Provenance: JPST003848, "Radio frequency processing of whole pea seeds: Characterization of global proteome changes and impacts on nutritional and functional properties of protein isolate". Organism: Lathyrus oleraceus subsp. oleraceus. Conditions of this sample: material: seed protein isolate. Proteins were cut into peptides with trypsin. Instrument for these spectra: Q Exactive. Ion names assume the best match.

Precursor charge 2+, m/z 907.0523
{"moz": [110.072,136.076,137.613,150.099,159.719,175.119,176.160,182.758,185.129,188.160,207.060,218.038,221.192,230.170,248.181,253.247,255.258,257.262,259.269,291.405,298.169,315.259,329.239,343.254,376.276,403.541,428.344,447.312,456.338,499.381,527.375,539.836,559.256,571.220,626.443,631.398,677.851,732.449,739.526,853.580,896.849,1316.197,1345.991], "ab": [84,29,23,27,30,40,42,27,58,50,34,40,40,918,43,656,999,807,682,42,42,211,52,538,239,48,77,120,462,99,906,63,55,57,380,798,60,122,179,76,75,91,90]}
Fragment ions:
185.129,LA internal
230.170,intact tag
315.259,a1
343.254,b1
376.276,y1
428.344,a2
447.312,y2
456.338,b2
499.381,a3
527.375,b3
626.443,b4
631.398,y4
732.449,y5
739.526,b5
Candidate sequences:
  (tmt)-LLAVLGGNNTPSAK(tmt) [very high, 99%]
Mods: a TMT 6/10/11-plex tag on the N-terminus and a TMT 6/10/11-plex tag on K14 | Molecular formula: C75[13C]8H143N19[15N]2O23 | Share of listed intensity explained: 54% | Bonds covered: 9 of 13 | Order taken from the database: G6-N9, P11-S12